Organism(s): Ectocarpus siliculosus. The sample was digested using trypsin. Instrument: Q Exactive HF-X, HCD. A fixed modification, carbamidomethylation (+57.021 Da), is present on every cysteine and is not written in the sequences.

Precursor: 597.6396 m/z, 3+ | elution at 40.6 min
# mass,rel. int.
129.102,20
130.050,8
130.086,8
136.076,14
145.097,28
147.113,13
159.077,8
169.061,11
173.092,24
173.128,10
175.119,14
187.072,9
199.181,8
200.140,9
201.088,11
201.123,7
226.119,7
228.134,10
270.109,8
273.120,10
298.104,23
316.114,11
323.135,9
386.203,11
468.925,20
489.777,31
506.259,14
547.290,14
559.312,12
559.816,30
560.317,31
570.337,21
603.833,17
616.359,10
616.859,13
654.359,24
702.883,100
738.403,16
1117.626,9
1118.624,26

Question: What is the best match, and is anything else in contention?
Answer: EGEAPTLDTPSRPPAPR
Confidence: confident, 99%
Other contenders: none in contention

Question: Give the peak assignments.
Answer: 159.077: a2, 169.061: b2-H2O, 173.092: internal EA-CO, 175.119: y1, 187.072: b2, 201.088: internal EA, 298.104: b3-H2O, 316.114: b3, 489.777: y9++, 547.290: y10++, 603.833: y11++, 654.359: y12++, 702.883: y13++, 738.403: y14++